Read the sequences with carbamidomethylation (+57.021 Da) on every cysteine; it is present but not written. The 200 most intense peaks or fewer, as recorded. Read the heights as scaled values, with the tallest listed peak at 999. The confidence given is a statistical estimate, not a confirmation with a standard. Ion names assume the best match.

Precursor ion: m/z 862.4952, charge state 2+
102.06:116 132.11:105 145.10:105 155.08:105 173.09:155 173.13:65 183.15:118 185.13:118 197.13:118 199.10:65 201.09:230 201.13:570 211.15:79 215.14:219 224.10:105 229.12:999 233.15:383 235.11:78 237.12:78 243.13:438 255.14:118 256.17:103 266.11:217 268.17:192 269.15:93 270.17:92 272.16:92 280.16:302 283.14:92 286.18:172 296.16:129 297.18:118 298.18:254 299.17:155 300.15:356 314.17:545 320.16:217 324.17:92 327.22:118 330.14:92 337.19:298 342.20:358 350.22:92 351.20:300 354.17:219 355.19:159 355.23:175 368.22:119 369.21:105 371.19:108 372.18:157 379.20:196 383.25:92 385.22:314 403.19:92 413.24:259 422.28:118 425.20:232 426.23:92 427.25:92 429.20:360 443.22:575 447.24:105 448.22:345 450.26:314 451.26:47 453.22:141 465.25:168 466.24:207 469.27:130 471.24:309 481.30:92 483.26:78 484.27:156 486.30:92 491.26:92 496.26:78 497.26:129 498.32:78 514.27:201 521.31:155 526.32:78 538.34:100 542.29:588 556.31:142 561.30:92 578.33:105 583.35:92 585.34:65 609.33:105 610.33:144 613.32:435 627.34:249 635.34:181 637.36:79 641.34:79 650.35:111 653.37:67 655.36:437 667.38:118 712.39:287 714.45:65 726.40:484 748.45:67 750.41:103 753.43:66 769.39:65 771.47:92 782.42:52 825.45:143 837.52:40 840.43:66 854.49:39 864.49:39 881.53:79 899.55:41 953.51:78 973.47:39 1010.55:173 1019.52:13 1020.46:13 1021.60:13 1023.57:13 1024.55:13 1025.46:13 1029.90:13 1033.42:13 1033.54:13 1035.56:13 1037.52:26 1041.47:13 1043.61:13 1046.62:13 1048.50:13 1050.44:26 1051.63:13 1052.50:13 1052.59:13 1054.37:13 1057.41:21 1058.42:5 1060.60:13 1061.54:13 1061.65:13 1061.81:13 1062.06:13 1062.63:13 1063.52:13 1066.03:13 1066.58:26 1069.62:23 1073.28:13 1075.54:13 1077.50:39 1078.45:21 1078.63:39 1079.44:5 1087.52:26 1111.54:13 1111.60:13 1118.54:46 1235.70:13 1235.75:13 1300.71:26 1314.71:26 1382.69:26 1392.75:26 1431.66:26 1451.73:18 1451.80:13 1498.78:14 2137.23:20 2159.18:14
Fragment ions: y2 233.15, y7 714.45, y11 1069.62, b2 229.12, b3 342.20, b4 471.24, b5 542.29, b6 655.36, b7 726.40, b9 953.51, b10 1010.55, y2-H2O 215.14, y3-H2O 286.18, y11-NH3 1052.59, b6-H2O 637.36, a2 201.13, internal AIA 256.17, internal GPL 268.17, internal SIA 272.16, internal QGP 283.14, internal IEA-H2O 296.16, internal AVQ 299.17, internal IEA 314.17, internal AIAV 355.23, internal EIE 372.18, internal EIEA 443.22, E immonium 102.06
Assignment: VEIEAIAVQGPLSIATL
Conf.: near certain
PTMs: none
Calculated monoisotopic mass: 1722.9768 Da
Explained intensity: 34%
Bonds covered: 9 of 16
Measured neutral mass: 1722.976 Da

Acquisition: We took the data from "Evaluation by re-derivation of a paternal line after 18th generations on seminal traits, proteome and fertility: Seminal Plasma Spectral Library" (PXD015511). Biological source: Oryctolagus cuniculus. Experimental condition: strain: paternal line R; material: seminal plasma; extract: 1D SDS-PAGE gel slices, in-gel trypsin digest. Digestion of the proteins employed trypsin. What were the spectra measured on? TripleTOF 5600.